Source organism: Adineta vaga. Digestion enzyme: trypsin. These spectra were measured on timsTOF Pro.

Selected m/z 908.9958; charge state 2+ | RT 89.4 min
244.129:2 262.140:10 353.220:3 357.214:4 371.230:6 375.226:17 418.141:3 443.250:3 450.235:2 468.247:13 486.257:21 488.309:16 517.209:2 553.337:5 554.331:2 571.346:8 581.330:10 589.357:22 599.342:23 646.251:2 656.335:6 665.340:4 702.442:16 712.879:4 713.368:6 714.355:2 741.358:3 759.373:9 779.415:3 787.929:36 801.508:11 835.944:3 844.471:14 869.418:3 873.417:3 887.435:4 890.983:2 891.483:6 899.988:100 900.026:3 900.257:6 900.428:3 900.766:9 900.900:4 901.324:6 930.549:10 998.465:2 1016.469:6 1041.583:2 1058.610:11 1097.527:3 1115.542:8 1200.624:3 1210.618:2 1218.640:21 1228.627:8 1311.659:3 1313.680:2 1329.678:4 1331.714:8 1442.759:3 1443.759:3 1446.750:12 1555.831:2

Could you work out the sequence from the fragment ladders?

Precursor: m/z 908.9958; charge: 2+; neutral mass: 1815.977 Da.

y ladder from the C-terminus, baseline water + proton = 19.018:
y2 262.140: +243.122 = possibly D + K, or R + S
y3 375.226: +113.086 = L/I
y4 488.309: +113.083 = L/I
y5 589.357: +101.048 = T
y6 702.442: +113.085 = L/I
y7 801.508: +99.066 = V
y8 930.549: +129.041 = E
y9 1058.610: +128.061 = Q
y10 1218.640: +160.030 = C(+57.02)
y11 1331.714: +113.074 = L/I
y12 1446.750: +115.036 = D
From the last y ion to the intact peptide (MH+): 370.23 = an unread stretch

b series from the N-terminal end, starting value H+ (1.007):
b ion 371.230: +370.223 = an unread stretch
b ion 486.257: +115.027 = D
b ion 599.342: +113.085 = L/I
b ion 759.373: +160.031 = C(+57.02)
b ion 887.435: +128.062 = Q
b ion 1016.469: +129.034 = E
b ion 1115.542: +99.073 = V
b ion 1228.627: +113.085 = L/I
b ion 1329.678: +101.051 = T
b ion 1442.759: +113.081 = L/I
b ion 1555.831: +113.072 = L/I
(MH+ - H2O) less the final b ion: 243.14 = possibly R + S

Together the steps give [gap 370.223]DLC[+57.0215]QEVLTLL[gap 243.122], with each open stretch written as its mass. Mass does not tell L from I, so L stands for either.

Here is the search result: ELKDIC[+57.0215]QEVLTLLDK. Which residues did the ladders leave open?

ELK accounts for the 370.223 gap (calc. 370.222).
DK accounts for the 243.122 gap (calc. 243.122).
Calculated mass 1815.965 Da; observed 1815.977 Da.

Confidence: confident, 99%
Annotated peaks: 244.129 = y2-18, 262.140 = y2, 353.220 = b3-18, 357.214 = y3-18, 371.230 = b3, 375.226 = y3, 418.141 = internal-C[+57.0215]QE, 443.250 = internal-EVLT, 468.247 = b4-18, 486.257 = b4, 488.309 = y4, 517.209 = internal-DIC[+57.0215]Q, 571.346 = y5-18, 581.330 = b5-18, 589.357 = y5, 599.342 = b5, 656.335 = b11-18^2, 665.340 = b11^2, 702.442 = y6, 712.879 = b12-18^2, 713.368 = b12-17^2, 741.358 = b6-18, 759.373 = b6, 779.415 = y13-17^2, 787.929 = y13^2, 801.508 = y7, 835.944 = b14^2, 844.471 = y14^2, 869.418 = b7-18, 887.435 = b7, 899.988 = precursor-18^2, 930.549 = y8, 998.465 = b8-18, 1016.469 = b8, 1041.583 = y9-17, 1058.610 = y9, 1097.527 = b9-18, 1115.542 = b9, 1200.624 = y10-18, 1210.618 = b10-18, 1218.640 = y10, 1228.627 = b10, 1311.659 = b11-18, 1329.678 = b11, 1331.714 = y11, 1442.759 = b12, 1443.759 = b12 13C, 1446.750 = y12, 1555.831 = b13